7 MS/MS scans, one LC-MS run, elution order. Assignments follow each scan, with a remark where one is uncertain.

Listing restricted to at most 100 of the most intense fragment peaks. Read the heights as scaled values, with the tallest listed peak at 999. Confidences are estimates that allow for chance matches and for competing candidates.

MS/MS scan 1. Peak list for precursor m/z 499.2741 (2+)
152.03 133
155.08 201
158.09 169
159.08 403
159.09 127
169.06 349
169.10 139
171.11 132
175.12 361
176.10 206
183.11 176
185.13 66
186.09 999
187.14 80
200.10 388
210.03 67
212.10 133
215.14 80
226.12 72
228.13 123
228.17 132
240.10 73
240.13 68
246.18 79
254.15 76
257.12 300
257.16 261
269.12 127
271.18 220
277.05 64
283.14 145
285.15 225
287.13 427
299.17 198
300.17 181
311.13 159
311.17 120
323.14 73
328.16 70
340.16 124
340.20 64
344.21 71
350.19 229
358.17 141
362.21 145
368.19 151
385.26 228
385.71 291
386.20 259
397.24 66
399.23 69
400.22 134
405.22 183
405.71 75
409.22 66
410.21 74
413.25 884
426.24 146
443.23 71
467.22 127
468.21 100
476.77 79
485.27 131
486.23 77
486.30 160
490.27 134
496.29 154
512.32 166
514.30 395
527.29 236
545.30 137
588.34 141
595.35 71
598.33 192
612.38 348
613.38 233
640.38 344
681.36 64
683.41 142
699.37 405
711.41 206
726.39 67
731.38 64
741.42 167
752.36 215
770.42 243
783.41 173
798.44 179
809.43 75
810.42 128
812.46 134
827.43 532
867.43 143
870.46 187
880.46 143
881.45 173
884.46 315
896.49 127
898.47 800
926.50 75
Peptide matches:
* ANLAQIPDR	very weak
Peak annotations: 175.12 y1; 699.37 y6; 350.19 y6++; 812.46 y7; 926.50 y8; 186.09 b2; 299.17 b3; 681.36 y6-H2O; 169.06 b2-NH3; 158.09 a2; 271.18 a3; 490.27 precursor-H2O++

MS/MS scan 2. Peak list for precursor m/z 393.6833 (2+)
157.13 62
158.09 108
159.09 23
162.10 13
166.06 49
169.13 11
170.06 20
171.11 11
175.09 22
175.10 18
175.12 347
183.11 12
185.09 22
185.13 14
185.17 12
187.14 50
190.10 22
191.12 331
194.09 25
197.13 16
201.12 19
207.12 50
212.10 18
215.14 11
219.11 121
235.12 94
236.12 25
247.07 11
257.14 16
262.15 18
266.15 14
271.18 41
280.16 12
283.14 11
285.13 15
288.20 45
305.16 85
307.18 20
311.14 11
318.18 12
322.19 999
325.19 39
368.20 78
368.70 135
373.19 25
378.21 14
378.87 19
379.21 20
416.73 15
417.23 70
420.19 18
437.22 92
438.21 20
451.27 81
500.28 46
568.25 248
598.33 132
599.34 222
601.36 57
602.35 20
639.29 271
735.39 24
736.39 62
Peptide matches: no confident match

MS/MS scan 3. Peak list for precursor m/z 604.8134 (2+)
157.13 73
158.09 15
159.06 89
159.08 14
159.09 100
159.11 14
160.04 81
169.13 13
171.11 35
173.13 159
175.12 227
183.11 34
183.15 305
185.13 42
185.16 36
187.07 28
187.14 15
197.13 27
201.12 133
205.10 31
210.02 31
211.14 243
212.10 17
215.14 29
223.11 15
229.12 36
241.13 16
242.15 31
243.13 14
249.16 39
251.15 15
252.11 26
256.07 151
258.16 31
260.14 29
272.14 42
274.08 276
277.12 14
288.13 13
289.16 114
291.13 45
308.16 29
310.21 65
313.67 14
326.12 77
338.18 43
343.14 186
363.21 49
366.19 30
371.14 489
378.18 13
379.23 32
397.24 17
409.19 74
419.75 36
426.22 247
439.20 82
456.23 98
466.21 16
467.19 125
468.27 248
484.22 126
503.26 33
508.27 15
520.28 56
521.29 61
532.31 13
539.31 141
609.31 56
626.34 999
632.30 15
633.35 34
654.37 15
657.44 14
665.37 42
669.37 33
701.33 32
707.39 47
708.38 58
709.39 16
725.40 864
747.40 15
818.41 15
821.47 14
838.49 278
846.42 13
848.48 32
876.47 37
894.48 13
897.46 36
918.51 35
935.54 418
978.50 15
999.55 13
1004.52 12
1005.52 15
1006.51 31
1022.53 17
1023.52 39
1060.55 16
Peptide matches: unidentified

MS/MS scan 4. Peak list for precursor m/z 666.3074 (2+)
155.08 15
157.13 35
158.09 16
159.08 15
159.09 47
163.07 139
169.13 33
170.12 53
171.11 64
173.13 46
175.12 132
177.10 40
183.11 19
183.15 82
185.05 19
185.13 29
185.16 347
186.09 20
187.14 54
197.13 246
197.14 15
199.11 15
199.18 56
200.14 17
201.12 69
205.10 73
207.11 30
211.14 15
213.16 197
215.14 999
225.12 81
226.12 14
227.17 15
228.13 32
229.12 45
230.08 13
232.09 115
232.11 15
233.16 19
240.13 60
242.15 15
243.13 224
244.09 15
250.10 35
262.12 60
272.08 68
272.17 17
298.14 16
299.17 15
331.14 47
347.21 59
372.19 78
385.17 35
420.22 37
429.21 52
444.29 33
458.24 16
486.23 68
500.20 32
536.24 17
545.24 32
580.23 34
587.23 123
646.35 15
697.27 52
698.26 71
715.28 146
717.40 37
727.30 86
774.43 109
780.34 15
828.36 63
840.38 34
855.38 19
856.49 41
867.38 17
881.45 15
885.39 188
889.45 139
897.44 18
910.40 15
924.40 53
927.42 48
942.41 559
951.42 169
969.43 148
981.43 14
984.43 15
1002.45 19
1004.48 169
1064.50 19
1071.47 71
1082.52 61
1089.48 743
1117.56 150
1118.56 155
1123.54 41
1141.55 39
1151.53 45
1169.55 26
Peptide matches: unidentified

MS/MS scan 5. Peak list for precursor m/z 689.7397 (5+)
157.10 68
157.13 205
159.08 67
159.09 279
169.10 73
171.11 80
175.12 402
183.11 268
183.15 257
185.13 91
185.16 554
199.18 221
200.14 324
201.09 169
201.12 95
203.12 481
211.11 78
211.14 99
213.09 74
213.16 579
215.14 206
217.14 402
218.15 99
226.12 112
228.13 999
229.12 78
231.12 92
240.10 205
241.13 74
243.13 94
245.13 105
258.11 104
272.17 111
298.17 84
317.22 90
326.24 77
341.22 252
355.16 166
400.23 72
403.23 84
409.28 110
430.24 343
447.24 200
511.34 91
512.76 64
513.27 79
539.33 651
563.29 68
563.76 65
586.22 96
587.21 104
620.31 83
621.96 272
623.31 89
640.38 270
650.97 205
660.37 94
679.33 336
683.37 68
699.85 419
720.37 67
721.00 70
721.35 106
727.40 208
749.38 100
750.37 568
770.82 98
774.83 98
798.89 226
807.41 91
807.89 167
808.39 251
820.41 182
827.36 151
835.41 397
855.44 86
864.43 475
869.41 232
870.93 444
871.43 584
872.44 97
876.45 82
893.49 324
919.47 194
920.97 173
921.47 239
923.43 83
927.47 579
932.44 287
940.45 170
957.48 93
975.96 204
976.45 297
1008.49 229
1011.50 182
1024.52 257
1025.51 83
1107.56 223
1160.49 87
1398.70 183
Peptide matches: unknown
Several fragments fit a peptide of similar m/z: TRPALPQEMLEQVSPLLDQHGSGDSHGMDVAK [z=5] - 218.15 y2; 317.22 y3; 539.33 b5; 620.31 y6; 893.49 b8; 1024.52 b9; 1160.49 y12

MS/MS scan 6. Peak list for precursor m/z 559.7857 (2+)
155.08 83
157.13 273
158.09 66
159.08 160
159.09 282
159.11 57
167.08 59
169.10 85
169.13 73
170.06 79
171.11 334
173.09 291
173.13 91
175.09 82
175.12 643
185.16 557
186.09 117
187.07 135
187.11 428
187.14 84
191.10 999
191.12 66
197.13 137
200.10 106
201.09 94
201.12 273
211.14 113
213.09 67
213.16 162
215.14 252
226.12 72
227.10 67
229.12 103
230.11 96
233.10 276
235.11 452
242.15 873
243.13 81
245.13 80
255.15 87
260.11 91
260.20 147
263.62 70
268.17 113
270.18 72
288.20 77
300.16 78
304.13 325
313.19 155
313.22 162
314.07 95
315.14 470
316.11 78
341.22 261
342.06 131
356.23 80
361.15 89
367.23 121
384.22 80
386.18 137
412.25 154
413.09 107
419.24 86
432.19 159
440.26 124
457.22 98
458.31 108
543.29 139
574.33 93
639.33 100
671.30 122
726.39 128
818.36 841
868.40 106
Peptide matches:
* AGLVAAWGAMTA	moderate
Peak annotations: 191.10 y2; 242.15 b3; 341.22 b4; 412.25 b5; 726.39 b8; 173.09 y2-H2O; 304.13 y3-H2O; 432.19 y5-H2O; 313.22 a4; 260.11 internal-GAM; 270.18 internal-GLV; 315.14 internal-AWG; 361.15 internal-GAMT; 386.18 internal-AAWG; 159.09 immonium W

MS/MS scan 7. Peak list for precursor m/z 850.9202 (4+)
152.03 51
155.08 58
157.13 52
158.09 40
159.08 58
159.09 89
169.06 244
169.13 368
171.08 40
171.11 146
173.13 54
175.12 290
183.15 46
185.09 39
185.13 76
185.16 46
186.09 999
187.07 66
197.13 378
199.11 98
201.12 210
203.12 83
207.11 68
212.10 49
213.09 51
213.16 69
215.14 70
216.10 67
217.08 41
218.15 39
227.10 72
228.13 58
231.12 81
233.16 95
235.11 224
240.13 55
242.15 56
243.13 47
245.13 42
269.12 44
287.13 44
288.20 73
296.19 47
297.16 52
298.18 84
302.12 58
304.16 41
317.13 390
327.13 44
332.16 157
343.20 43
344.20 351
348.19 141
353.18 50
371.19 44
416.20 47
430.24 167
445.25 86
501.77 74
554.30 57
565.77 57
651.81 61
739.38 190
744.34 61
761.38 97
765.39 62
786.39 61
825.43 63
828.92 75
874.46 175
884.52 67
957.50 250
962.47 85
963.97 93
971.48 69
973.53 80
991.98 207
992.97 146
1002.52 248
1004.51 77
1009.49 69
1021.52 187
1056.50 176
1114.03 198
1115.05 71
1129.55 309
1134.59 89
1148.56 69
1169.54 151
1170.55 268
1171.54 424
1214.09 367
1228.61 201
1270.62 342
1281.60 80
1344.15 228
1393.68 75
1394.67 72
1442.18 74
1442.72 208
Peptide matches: not identified

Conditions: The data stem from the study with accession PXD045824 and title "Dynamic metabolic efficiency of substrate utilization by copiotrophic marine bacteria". The study's record names Alteromonas macleodii and Ruegeria pomeroyi DSS-3. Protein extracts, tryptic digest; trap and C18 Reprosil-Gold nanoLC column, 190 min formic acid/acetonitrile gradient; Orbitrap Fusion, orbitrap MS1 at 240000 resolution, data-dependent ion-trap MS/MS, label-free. The sample: strain: DSS-3; material: cells; medium: acetate. The digestion used trypsin. Spectrometer: Orbitrap Fusion.